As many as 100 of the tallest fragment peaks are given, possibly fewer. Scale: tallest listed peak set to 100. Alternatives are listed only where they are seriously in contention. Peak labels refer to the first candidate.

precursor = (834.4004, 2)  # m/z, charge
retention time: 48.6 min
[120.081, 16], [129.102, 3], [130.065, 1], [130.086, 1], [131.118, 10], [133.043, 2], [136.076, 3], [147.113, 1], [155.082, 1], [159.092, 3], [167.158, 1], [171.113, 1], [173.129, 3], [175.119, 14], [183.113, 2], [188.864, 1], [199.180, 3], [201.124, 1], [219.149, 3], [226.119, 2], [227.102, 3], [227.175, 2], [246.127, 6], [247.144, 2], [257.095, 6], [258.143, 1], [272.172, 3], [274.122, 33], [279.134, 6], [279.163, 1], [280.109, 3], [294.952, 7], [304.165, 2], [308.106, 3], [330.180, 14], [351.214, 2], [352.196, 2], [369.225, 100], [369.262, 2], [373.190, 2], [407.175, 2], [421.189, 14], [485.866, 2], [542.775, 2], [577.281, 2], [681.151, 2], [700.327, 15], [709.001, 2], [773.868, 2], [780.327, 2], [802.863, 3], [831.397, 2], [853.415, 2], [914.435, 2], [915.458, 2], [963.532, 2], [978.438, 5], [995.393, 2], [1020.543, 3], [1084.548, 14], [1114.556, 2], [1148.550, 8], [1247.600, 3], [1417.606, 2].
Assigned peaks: 175.119 y1 | 272.172 y2 | 369.225 y3 | 831.397 y7 | 978.438 y8 | 1148.550 y10 | 274.122 b2 | 421.189 b3 | 577.281 b5 | 351.214 y3-H2O | 352.196 y3-NH3 | 914.435 y8-CH4SO | 1084.548 y10-CH4SO | 246.127 a2 | 171.113 internal GL | 219.149 internal FV-CO | 247.144 internal FV | 280.109 internal C[Carbamidomethyl]F-CO | 304.165 internal FVG | 308.106 internal C[Carbamidomethyl]F | 407.175 internal C[Carbamidomethyl]FV | 120.081 Imm-F | 133.043 Imm-C(cam)
Possible identities:
- LC[Carbamidomethyl]FVGLM[Oxidation]SM[Oxidation]IDPPR (99%)
Modified residues: carbamidomethylation on C2, oxidation on M7 and oxidation on M9
Molecular formula: C72H118N18O21S3
Error: -1.1 ppm
Intensity explained: 66%
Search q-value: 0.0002
Measured neutral mass: 1666.786 Da
Order not fixed by the main ion series: L1-C2, S8-D11

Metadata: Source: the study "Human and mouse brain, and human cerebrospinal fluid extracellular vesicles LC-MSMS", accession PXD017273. The study covers Homo sapiens and Mus musculus. Proteolytic enzyme: trypsin. Spectra from Q Exactive HF, fragmentation method HCD.